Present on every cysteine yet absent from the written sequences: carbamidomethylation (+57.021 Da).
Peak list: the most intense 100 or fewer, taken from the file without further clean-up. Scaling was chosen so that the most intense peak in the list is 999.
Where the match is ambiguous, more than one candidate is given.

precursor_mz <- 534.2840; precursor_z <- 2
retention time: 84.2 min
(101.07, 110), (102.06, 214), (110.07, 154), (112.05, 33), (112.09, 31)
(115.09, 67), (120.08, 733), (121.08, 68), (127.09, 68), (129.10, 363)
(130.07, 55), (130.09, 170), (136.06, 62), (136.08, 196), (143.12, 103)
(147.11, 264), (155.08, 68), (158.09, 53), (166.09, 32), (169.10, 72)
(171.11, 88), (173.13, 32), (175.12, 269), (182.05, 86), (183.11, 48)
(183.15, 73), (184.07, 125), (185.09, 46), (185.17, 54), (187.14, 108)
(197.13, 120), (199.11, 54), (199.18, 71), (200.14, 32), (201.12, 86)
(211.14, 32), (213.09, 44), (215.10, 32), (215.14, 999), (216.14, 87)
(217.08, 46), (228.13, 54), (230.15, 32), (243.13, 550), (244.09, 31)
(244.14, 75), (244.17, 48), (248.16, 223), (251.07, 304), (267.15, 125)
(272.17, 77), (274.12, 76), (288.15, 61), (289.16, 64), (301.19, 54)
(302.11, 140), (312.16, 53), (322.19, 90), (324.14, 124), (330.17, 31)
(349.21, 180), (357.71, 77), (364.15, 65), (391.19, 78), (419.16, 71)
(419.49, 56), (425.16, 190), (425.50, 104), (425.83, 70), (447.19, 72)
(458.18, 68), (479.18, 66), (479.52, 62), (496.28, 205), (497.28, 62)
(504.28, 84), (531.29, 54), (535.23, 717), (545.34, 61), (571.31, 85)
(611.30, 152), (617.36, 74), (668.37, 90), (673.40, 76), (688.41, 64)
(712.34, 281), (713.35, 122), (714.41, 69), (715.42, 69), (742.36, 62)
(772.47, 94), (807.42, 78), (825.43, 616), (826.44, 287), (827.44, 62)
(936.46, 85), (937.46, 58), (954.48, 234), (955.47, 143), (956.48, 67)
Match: IELTDFTTK
Posterior probability: 99%
PTMs: none
Theoretical neutral mass: 1066.5546 Da
Precursor error: -1.1 ppm
Intensity explained: 48%
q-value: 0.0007
Taxon: Chlorella vulgaris
Observed mass: 1066.553 Da
Fragment annotation:
a2 215.14
imm(F) 120.08
y7 825.43
b2 243.13
y1-H2O 129.10
y7 M+1 826.44
y1 147.11
y8 954.48
y2 248.16
imm(E) 102.06
y4 496.28
y3 349.21
y1-NH3 130.09
y5 611.30
y8 M+1 955.47
a2 M+1 216.14
y8-H2O 936.46
y7-H2O 807.42
b2 M+1 244.14
imm(F) M+1 121.08
y8 M+2 956.48
internal TDF 364.15
y4 M+1 497.28
y7 M+2 827.44
y8-H2O M+1 937.46
internal LTD-H2O 312.16
internal TD 217.08
y2-H2O 230.15
internal LTD 330.17

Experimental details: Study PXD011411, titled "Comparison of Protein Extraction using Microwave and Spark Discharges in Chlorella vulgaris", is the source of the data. Sample source (organism): Chlorella vulgaris. Sample conditions: material: whole cells; treatment: spark discharge; extract: pellet; time: directly processed. The proteins underwent trypsin digestion. The instrument was Q Exactive, and the fragmentation method was HCD.